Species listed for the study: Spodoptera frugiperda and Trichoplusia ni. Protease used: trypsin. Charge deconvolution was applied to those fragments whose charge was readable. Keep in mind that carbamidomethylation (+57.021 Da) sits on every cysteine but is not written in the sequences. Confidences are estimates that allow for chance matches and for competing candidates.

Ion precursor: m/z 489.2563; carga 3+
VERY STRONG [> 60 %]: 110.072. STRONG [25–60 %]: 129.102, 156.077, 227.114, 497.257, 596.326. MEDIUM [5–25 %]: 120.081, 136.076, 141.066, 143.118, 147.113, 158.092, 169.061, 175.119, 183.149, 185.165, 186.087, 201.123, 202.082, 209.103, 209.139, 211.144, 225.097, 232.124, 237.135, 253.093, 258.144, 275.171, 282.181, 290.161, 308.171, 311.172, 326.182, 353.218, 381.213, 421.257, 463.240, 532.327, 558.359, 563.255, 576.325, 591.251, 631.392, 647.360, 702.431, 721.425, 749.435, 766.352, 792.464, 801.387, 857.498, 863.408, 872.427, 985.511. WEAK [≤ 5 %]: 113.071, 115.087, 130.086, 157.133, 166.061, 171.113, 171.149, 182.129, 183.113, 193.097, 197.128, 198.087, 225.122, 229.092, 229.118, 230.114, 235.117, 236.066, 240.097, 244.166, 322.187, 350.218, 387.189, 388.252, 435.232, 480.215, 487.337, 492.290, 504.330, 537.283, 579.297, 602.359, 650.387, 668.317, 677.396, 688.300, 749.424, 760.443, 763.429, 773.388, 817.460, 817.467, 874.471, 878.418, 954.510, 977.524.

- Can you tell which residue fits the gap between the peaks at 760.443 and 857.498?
  For a gap of 97.055, the match is proline (P), with residue mass 97.053.

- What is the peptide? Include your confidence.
  EGGIDHPLALHVAH
Assignment confidence: high
Close rivals: none

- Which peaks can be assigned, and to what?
  imm. H = 110.072, y1 = 156.077, y2 = 227.114, y8 = 857.498, y4++ = 232.124, b6-H2O = 591.251, b2-H2O = 169.061, y3 = 326.182, y4 = 463.240, b9-H2O = 872.427, b8-H2O = 801.387, internal PLALH = 532.327, y6 = 647.360, internal PLALHV = 631.392, y5 = 576.325, y3-H2O = 308.171, internal PLA = 282.181, y2-H2O = 209.103, internal ALHV = 421.257, b10-H2O = 985.511, internal ALH = 322.187, internal LHV = 350.218, b7-H2O = 688.300, y7 = 760.443

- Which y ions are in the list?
  y1, y2, y3, y4, y5, y6, y7 and y8.